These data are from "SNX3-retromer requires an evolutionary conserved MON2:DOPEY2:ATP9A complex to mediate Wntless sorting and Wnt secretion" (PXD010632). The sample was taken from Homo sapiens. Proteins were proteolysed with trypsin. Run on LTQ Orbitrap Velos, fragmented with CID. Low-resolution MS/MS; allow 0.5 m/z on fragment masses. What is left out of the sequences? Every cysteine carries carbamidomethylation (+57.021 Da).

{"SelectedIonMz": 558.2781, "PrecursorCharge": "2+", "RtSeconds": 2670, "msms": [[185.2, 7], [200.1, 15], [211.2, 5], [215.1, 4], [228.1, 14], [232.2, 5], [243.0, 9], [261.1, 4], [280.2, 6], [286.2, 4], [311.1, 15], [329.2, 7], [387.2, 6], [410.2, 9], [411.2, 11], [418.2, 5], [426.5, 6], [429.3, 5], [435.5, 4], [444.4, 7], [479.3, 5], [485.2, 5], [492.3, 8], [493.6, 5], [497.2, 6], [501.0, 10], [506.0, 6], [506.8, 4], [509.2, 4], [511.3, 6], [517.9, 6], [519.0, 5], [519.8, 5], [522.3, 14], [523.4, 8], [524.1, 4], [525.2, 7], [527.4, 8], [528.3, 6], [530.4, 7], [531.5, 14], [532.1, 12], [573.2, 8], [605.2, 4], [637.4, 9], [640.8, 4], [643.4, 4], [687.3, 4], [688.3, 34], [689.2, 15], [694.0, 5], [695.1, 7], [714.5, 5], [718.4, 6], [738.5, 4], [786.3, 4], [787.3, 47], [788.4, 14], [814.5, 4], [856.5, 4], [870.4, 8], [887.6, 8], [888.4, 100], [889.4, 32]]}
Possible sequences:
#1 NLTVDEGTMK(+8) (prob. 0.99)
Elemental formula: C39[13C]6H78N10[15N]2O18S | Precursor mass error: -0.3 ppm | Matched intensity: 55% | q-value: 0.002 | Protein: Hydroxyacylglutathione hydrolase, mitochondrial (HAGH, Q16775) | Position in protein: 41-50 | Organism: Homo sapiens | Precursor neutral mass: 1114.542 Da | Order taken from the database: N1-L2, E6-G7, M9-K10
Ion assignments: 200.1 (a2); 211.2 (b2-NH3); 228.1 (b2); 286.2 (y2); 311.1 (b3-H2O); 329.2 (b3); 387.2 (y3); 410.2 (b4-H2O); 411.2 (b4-NH3); 525.2 (b5-H2O); 573.2 (y5); 688.3 (y6); 689.2 (y6 isotope); 787.3 (y7); 788.4 (y7 isotope); 870.4 (y8-H2O); 888.4 (y8); 889.4 (y8 isotope)